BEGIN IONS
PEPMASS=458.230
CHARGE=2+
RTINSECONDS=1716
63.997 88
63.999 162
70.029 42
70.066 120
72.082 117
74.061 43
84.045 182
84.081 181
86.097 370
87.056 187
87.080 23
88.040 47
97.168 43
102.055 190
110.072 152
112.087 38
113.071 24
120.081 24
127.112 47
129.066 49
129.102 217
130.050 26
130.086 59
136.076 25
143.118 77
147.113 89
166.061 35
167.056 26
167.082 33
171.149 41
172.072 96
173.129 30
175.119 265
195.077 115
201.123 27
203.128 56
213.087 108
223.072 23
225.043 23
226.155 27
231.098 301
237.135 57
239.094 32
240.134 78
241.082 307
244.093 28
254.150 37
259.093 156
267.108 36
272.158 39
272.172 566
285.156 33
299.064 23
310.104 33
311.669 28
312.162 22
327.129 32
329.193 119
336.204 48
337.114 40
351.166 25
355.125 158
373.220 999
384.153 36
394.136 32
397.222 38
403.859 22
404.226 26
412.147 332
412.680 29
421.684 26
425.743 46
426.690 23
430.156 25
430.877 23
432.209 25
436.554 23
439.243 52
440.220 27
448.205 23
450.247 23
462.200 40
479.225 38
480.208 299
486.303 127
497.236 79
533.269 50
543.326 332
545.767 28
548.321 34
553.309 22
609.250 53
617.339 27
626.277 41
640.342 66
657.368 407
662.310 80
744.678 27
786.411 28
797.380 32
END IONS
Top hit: EENGITPR
ID confidence: 99%
Modified residues: none
Chemical formula: C37H62N12O15
Monoisotopic mass: 914.4458 Da
Matched intensity: 58%
Backbone bonds with an ion: 7 of 7
From protein: Eukaryotic translation initiation factor 3 subunit C (eIF3c, A1ZAX1)
Organism: Drosophila melanogaster
Precursor neutral mass: 914.445 Da
Stretches of unproven order: none
Fragment matches: y3 at 373.220 | y2 at 272.172 | y6 at 657.368 | imm. L/I at 86.097 | y5 at 543.326 | b4-H2O at 412.147 | b2-H2O at 241.082 | a2 at 231.098 | y1 at 175.119 | a1 at 102.055 | imm. N at 87.056 | imm. E-H2O at 84.045 | b3-H2O at 355.125 | b2 at 259.093 | y4 at 486.303 | imm. P at 70.066 | internal-NG at 172.072 | y6-NH3 at 640.342 | imm. T at 74.061 | b6-H2O at 626.277 | imm. R-NH3 at 112.087 | internal-NGI at 285.156 | internal-EN at 244.093 | y7 at 786.411 | b4 at 430.156

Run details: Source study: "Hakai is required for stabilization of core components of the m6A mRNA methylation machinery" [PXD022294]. The material is from Drosophila melanogaster. The digestion used trypsin. Acquired on Q Exactive Plus with HCD.